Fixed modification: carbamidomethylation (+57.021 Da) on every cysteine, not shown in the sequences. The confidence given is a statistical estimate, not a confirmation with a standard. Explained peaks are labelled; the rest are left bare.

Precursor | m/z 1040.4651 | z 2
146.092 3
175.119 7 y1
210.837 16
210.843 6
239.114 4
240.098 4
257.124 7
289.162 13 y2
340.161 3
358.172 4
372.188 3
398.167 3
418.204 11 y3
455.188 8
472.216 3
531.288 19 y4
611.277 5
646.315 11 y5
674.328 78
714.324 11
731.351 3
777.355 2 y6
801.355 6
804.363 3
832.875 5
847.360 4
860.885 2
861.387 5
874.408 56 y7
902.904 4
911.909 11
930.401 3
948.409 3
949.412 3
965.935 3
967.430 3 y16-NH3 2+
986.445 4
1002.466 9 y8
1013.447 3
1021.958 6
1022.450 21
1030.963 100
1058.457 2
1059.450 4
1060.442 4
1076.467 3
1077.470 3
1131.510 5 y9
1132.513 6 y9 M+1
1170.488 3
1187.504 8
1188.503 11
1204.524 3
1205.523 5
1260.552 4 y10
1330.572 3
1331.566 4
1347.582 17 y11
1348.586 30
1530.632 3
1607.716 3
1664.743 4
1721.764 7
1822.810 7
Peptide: ESEKMKSEEQPMDLENR (99%)
Molecular formula: C83H138N24O34S2 | Theoretical neutral mass: 2078.9249 Da | Precursor mass error: -4.4 ppm | Matched intensity: 27% | Backbone bonds with an ion: 11 of 16 | Protein's organism: Homo sapiens | Order not shown by the fragments: E1-K6

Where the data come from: The biological source of the sample is Homo sapiens. Sample conditions: strain: U2OS; material: cells; extract: SUMO-modified peptides enriched; method: Q Exactive HF, unfractionated; fraction: unfractionated. Digestion enzyme: trypsin. The technique used to fragment the peptides was HCD.